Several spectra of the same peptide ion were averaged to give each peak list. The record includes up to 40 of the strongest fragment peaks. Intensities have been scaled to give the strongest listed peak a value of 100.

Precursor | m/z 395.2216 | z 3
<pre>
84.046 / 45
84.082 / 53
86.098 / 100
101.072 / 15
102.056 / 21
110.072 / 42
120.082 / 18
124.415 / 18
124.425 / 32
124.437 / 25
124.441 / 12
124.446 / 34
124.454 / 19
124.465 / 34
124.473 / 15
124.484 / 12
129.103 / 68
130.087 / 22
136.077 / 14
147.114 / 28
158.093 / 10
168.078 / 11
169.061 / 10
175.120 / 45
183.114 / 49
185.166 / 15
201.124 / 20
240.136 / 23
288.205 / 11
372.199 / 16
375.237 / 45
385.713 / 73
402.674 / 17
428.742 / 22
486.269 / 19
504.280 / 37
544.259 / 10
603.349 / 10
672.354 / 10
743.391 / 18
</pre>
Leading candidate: EVVLAKMHEK (confidence 99%)
PTMs: none; Theoretical neutral mass: 1182.6431 Da; Share of listed intensity explained: 43%; Backbone bonds with an ion: 5 of 9; From protein: Inosine-5'-monophosphate dehydrogenase (guaB, P0ADG7); Location: 169-178; Species: Escherichia coli; Residues whose order the peaks leave open: E1-V3, M7-E9
Fragment ions: 84.046 is imm(E-H2O) | 84.082 is imm(K-NH3) | 86.098 is imm(L/I) | 102.056 is a1 | 110.072 is imm(H) | 129.103 is y1-H2O | 130.087 is y1-NH3 | 147.114 is y1 | 201.124 is a2 | 372.199 is y6²⁺ | 428.742 is y7²⁺ | 544.259 is y4 | 672.354 is y5 | 743.391 is y6

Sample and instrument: Species: Escherichia coli. Fragmentation mode: HCD.